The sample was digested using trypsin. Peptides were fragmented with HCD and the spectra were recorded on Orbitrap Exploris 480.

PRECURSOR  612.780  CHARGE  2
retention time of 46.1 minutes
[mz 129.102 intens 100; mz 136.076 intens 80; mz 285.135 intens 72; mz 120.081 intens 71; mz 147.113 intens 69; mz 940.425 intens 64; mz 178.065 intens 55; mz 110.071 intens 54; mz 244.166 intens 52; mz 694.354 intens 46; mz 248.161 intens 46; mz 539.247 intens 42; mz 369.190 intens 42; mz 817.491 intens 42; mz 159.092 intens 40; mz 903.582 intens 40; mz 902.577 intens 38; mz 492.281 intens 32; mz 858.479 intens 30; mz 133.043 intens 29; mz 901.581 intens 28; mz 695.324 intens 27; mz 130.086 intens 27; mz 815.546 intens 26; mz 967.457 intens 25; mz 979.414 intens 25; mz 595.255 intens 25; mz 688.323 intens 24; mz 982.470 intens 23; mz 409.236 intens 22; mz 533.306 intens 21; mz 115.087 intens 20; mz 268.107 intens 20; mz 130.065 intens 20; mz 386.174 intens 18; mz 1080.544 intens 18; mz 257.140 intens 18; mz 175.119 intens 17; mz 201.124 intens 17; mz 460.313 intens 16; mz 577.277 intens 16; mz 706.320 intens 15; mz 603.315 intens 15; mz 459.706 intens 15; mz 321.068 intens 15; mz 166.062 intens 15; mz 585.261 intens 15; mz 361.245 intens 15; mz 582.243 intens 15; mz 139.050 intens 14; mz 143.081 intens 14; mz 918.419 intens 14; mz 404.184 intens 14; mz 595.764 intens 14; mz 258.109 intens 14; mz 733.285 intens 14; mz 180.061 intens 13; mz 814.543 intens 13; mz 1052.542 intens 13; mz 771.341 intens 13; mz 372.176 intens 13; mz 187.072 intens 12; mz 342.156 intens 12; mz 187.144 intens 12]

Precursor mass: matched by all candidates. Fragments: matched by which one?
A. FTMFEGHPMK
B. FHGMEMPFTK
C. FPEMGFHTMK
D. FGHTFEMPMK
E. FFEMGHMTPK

The answer is FHGMEMPFTK, option B. The counts of b and y ions that match are 2 for A, 8 for B, 2 for C, 3 for D and 3 for E.

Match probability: 0.99
Fragment matches:
ion	m/z
H immonium	110.071
F immonium	120.081
y1-H2O	129.102
y1-NH3	130.086
y1	147.113
y2	248.161
a2	257.140
b2	285.135
b3	342.156
y4	492.281
y9²⁺	539.247
b6	733.285
y8	940.425